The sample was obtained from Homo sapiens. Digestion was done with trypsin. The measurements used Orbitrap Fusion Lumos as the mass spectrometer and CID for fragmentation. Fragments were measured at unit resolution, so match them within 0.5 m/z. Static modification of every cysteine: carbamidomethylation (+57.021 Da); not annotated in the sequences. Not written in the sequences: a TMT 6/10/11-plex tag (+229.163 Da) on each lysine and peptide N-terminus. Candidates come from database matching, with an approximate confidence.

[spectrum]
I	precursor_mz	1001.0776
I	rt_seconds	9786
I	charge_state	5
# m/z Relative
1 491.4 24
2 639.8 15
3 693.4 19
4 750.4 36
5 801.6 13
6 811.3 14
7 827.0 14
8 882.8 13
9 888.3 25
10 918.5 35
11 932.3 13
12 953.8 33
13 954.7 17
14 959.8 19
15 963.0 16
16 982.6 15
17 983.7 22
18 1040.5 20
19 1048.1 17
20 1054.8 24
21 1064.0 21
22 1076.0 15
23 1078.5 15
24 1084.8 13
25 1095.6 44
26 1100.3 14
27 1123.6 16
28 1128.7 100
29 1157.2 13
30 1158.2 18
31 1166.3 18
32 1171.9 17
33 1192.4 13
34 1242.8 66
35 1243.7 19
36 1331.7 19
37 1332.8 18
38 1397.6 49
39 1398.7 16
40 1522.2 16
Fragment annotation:
| m/z | ion |
|---|---|
| 491.4 | y2 +DK |
| 693.4 | y4 +SD |
| 750.4 | y5 +G |
| 1123.6 | y8 +DEE |
| 1054.8 | y17^2 |
| 1397.6 | b22^2 |
Possible identities:
  MICEYSEEVTPIAVEMTQHLAMTFNQVIQTGPDEEGSDDK (0.60)
  another sequence or form (0.40)
Measured neutral mass: 5000.352 Da